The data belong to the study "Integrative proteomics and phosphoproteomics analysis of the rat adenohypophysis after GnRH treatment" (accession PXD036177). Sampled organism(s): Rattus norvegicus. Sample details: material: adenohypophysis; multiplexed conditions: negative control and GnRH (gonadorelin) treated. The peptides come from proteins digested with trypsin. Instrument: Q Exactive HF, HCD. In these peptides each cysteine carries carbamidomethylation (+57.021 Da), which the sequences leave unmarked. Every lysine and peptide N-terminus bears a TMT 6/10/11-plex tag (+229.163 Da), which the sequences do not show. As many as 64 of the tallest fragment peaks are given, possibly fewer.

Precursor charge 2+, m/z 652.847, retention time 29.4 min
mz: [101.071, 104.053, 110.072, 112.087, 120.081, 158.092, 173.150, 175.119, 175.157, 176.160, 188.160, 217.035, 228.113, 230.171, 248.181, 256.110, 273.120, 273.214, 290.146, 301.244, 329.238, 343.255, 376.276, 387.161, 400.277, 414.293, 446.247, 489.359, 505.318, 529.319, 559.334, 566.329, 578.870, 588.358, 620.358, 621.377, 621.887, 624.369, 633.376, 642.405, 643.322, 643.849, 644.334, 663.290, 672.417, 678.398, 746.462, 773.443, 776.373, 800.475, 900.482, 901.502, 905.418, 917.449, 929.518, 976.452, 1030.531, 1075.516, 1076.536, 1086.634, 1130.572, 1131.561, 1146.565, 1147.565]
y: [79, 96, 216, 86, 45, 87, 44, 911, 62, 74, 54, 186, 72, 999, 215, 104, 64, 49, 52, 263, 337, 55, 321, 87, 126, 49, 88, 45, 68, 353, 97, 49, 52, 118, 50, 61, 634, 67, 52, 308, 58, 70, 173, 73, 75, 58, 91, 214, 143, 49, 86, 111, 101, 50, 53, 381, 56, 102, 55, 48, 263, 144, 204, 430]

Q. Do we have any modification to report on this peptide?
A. Negative.

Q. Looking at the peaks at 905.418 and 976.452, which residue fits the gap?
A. gap=71.034; residue=alanine (A); residue mass=71.037

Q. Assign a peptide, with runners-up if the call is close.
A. VAEIMQNDR (confidence 99%)

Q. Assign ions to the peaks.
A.
101.071: imm. Q
104.053: imm. M
112.087: imm. R-17
158.092: y1-17
175.119: y1
230.171: intact tag
273.120: y2-17
290.146: y2
301.244: a1
329.238: b1
387.161: y3-17
400.277: b2
529.319: b3
642.405: b4
644.334: parent-17^2
663.290: y5
773.443: b5
776.373: y6
901.502: b6
905.418: y7
976.452: y8
1130.572: b8
Further peaks fit a co-eluting peptide: SEILQEK, 2+, precursor 652.90. Ions: y1 376.276, b2 446.247, y2 505.318, y3 633.376, b4 672.417, y4 746.462, b5 800.475, b6 929.518